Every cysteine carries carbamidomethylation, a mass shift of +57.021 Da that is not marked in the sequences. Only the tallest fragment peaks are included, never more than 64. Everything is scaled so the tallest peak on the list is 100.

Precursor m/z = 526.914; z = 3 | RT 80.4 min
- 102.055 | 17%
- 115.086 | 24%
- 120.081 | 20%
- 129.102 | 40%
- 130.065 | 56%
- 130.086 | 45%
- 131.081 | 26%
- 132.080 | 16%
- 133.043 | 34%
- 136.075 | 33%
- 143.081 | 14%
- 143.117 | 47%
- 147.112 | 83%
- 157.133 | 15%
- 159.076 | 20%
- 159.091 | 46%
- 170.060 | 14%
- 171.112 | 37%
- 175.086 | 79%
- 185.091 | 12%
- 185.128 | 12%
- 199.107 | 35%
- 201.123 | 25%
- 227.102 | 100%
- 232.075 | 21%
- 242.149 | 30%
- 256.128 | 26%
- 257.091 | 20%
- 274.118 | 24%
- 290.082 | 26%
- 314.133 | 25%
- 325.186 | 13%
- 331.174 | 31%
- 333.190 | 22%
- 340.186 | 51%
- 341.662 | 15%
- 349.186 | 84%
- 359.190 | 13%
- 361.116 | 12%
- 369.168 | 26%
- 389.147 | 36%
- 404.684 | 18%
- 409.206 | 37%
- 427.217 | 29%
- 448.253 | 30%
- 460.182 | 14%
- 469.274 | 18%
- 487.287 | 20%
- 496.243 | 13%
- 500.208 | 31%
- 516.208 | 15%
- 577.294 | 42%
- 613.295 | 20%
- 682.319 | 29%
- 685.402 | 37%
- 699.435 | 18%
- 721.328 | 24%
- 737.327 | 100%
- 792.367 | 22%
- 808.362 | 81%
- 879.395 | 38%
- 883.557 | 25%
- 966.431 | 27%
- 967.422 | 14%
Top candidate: WSPELSAACEVW[+15.9949]K (0.75); something unlisted (0.25)
Precursor neutral mass: 1577.720 Da
Explained peaks:
- 102.055 | 17% <immonium E>
- 115.086 | 24% <?>
- 120.081 | 20% <?>
- 129.102 | 40% <y1-H2O>
- 130.065 | 56% <?>
- 130.086 | 45% <y1-NH3>
- 131.081 | 26% <?>
- 132.080 | 16% <?>
- 133.043 | 34% <immonium C(cam)>
- 136.075 | 33% <?>
- 143.081 | 14% <?>
- 143.117 | 47% <?>
- 147.112 | 83% <y1>
- 157.133 | 15% <?>
- 159.076 | 20% <?>
- 159.091 | 46% <immonium W>
- 170.060 | 14% <?>
- 171.112 | 37% <?>
- 175.086 | 79% <?>
- 185.091 | 12% <?>
- 185.128 | 12% <?>
- 199.107 | 35% <?>
- 201.123 | 25% <?>
- 227.102 | 100% <?>
- 232.075 | 21% <?>
- 242.149 | 30% <?>
- 256.128 | 26% <?>
- 257.091 | 20% <?>
- 274.118 | 24% <b2>
- 290.082 | 26% <?>
- 314.133 | 25% <internal-SPE>
- 325.186 | 13% <?>
- 331.174 | 31% <y2-H2O>
- 333.190 | 22% <?>
- 340.186 | 51% <internal-PEL>
- 341.662 | 15% <?>
- 349.186 | 84% <y2>
- 359.190 | 13% <?>
- 361.116 | 12% <internal-ACE>
- 369.168 | 26% <y5++>
- 389.147 | 36% <internal-CEV>
- 404.684 | 18% <y6++>
- 409.206 | 37% <?>
- 427.217 | 29% <internal-SPEL>
- 448.253 | 30% <y3>
- 460.182 | 14% <internal-ACEV>
- 469.274 | 18% <?>
- 487.287 | 20% <?>
- 496.243 | 13% <?>
- 500.208 | 31% <b4>
- 516.208 | 15% <?>
- 577.294 | 42% <y4>
- 613.295 | 20% <b5>
- 682.319 | 29% <b6-H2O>
- 685.402 | 37% <?>
- 699.435 | 18% <?>
- 721.328 | 24% <?>
- 737.327 | 100% <y5>
- 792.367 | 22% <?>
- 808.362 | 81% <y6>
- 879.395 | 38% <y7>
- 883.557 | 25% <?>
- 966.431 | 27% <y8>
- 967.422 | 14% <?>

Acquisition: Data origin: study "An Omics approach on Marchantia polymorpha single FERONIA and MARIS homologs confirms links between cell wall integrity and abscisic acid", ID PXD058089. Organism of origin: Marchantia polymorpha. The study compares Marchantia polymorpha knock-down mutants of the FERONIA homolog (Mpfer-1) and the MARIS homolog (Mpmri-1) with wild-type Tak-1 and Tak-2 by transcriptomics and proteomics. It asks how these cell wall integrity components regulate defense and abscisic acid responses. Conditions of this sample: run type: fraction series; material: thallus with rhizoids; pooled conditions: Tak-1, Tak-2, Mpfer-1, Mpmri-1; extract: strong cation exchange fractionation; fraction: SCX fraction 6. Proteins were cut into peptides with trypsin. Acquisition: HCD on Q Exactive Plus.